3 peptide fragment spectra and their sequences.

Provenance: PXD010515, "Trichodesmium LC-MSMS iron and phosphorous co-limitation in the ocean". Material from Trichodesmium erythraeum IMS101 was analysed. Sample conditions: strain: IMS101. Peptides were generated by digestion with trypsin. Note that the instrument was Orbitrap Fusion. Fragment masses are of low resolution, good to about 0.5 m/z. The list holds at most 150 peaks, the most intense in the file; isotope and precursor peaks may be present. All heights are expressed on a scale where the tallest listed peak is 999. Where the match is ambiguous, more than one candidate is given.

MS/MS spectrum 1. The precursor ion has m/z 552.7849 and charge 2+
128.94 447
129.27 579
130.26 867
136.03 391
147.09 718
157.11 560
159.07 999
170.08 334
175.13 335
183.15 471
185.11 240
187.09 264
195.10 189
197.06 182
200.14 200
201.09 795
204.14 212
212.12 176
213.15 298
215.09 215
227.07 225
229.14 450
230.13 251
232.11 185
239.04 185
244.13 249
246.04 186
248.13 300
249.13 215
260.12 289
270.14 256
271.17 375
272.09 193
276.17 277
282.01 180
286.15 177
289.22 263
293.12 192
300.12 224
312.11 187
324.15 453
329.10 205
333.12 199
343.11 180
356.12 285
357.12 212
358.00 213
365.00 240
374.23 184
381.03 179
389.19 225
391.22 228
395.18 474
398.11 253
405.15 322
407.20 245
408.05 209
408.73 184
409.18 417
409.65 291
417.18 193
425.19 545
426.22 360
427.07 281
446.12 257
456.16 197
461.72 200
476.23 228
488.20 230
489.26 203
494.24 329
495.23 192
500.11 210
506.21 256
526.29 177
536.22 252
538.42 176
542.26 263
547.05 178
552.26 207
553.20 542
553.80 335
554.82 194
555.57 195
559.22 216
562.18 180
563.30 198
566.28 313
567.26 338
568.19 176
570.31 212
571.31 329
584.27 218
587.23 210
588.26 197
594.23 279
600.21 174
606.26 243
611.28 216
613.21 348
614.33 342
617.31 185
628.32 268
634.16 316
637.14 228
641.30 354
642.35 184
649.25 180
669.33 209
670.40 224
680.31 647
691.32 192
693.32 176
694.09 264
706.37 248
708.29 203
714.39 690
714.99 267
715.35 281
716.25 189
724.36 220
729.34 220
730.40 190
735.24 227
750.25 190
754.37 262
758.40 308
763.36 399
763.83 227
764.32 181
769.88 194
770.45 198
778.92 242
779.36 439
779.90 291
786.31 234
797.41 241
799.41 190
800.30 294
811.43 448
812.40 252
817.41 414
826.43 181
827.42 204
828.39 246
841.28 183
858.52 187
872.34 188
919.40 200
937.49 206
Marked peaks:
y1+ 147.09
y2+ 248.13
a2+ 260.12
b2-H2O+ 270.14
y3+ 395.18
b3-H2O+ 407.20
y6++ 409.18
b3+ 425.19
y4+ 494.24
b4+ 611.28
y5+ 680.31
y6+ 817.41
Sequence: WTHWVFTK, probability 99%
From protein: LamG-like jellyroll fold domain-containing protein (Tery_2255, Q112U0)

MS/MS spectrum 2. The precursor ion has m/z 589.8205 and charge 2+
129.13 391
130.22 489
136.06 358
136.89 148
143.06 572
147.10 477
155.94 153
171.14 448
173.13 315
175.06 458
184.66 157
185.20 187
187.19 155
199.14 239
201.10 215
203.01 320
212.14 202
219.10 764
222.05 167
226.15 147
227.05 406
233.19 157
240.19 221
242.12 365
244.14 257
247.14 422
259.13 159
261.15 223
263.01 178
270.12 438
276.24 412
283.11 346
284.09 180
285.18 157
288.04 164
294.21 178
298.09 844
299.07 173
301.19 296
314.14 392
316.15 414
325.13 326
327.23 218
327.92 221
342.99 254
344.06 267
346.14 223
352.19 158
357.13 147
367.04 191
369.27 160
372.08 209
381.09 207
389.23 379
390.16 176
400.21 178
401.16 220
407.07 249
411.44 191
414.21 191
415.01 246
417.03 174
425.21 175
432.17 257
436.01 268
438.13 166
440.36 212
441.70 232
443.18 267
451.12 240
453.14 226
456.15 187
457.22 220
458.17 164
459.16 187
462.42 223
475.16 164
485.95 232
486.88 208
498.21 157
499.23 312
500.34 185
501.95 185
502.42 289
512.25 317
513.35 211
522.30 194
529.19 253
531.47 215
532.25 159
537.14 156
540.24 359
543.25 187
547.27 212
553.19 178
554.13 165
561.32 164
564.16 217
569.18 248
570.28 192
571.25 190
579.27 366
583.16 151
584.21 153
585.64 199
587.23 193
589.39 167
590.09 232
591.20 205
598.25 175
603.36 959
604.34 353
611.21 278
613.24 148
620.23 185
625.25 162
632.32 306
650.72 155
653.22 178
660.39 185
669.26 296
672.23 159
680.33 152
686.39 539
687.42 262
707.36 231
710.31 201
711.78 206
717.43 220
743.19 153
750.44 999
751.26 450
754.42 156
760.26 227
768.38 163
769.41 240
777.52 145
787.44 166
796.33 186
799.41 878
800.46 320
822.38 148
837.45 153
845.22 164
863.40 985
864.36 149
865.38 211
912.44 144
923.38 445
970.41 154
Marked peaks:
y1-H2O+ 129.13
y1+ 147.10
a2+ 175.06
b2+ 203.01
y2-NH3+ 259.13
y2+ 276.24
b3-H2O+ 298.09
b3+ 316.15
y3+ 389.23
y5+ 603.36
y5+ isotope 604.34
y6+ 750.44
y6+ isotope 751.26
y7+ 863.40
y7+ isotope 864.36
Sequence: DSLLM[Oxidation]TLLEK, probability 99%
From protein: Histone deacetylase superfamily (Tery_4185, Q10X35)

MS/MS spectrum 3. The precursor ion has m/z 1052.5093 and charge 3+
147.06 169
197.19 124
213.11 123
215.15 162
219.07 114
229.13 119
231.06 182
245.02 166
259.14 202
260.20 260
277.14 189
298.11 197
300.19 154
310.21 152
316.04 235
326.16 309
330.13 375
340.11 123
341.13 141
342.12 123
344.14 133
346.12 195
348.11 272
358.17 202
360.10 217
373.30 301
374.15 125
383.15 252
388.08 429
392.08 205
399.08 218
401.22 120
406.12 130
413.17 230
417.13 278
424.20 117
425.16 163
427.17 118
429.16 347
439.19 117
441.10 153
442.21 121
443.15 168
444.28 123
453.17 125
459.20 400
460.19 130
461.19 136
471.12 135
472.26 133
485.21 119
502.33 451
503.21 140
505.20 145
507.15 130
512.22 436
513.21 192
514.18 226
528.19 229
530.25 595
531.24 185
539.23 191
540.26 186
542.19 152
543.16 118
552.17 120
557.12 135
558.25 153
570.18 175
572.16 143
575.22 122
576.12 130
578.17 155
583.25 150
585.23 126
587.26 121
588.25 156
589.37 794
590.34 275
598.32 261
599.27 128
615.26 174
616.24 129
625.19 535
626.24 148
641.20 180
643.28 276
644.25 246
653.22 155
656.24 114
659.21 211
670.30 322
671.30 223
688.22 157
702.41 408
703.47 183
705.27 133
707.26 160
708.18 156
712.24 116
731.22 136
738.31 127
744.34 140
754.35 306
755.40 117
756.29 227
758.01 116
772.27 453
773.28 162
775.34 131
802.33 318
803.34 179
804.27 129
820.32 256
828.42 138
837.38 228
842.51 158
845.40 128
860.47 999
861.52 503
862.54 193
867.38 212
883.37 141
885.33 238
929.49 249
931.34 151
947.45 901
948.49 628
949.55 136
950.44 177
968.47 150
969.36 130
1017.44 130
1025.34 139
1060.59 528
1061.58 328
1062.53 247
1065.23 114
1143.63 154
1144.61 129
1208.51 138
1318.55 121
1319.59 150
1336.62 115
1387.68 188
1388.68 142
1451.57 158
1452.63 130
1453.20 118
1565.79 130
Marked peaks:
y1+ 147.06
b2+ 215.15
y2+ 260.20
b3-H2O+ 326.16
b3+ 344.14
y3+ 373.30
b4+ 459.20
b4+ isotope 460.19
y4+ 502.33
y4+ isotope 503.21
b5-H2O+ 512.22
b5-H2O+ isotope 513.21
b5+ 530.25
b5+ isotope 531.24
y5+ 589.37
y5+ isotope 590.34
b6+ 643.28
y6+ 702.41
y6+ isotope 703.47
b7-H2O+ 754.35
b7-H2O+ isotope 755.40
b7+ 772.27
b7+ isotope 773.28
y8-H2O+ 842.51
y8+ 860.47
y8+ isotope 861.52
b8-H2O+ 867.38
y9-H2O+ 929.49
y9+ 947.45
y9+ isotope 948.49
b9-H2O+ 968.47
y10+ 1060.59
y10+ isotope 1061.58
y12+ 1336.62
Sequence: LTEDAIELTEEM[Oxidation]AELDEM[Oxidation]LSGTLSELIK, probability 99%
From protein: Probable cytosol aminopeptidase (pepA, Q11A96)